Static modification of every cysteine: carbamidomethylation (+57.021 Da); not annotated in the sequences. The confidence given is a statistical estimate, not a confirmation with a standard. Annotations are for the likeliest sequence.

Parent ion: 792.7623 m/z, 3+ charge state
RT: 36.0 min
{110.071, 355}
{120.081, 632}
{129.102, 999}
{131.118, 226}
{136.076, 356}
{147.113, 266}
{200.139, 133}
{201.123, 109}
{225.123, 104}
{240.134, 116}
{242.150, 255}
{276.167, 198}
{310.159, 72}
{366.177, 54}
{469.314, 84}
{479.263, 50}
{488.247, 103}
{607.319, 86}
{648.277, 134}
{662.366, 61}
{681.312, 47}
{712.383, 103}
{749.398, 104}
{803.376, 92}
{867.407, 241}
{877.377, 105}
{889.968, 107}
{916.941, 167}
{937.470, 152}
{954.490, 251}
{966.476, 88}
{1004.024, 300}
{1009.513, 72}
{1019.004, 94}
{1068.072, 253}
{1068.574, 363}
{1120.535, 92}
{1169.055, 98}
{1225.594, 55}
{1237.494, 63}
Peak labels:
147.113  y1
889.968  y15 2+
954.490  y16 2+
1004.024  y17 2+
1068.072  y18 2+
712.383  y18 3+
242.150  b2
469.314  b4
1009.513  b17 2+
129.102  y1-H2O
225.123  b2-NH3
136.076  imm. Y
1068.574  y18 2+ iso1
Proposed sequence: LQKVETEIQRVSEAYENLVK - 90%
PTMs: none
Elemental formula: C104H174N28O35
Calculated monoisotopic mass: 2375.2696 Da
Backbone bonds with an ion: 6 of 19
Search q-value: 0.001
Source protein: Angiomotin (AMOT, Q4VCS5)
Position in protein: 462-481
Species: Homo sapiens

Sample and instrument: The sample was obtained from Homo sapiens. Peptides were generated by digestion with trypsin. The experiment used HCD for fragmentation.